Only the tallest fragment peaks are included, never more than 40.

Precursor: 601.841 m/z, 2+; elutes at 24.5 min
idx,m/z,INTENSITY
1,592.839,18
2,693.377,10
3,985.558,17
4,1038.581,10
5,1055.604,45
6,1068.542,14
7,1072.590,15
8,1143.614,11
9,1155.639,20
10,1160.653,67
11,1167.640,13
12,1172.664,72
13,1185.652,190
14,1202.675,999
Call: SPRRSPRISF (prob. 60%); else something unlisted (prob. 40%)
Measured neutral mass: 1201.667 Da
Peak annotations: 1202.675 p, 592.839 p-H2O(2+)

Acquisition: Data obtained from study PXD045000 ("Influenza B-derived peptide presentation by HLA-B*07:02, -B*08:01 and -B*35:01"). Taxon: Homo sapiens. Experimental condition: strain: C1R.B*07:02; material: B-lymphoblastoid cells; genotype: transfected with HLA-B*07:02; treatment: uninfected; extract: HLA class I peptides immunopurified with W6/32 antibody; fraction: pool 6. No digest: the peptides were measured without adding a protease. Acquisition instrument: Q Exactive.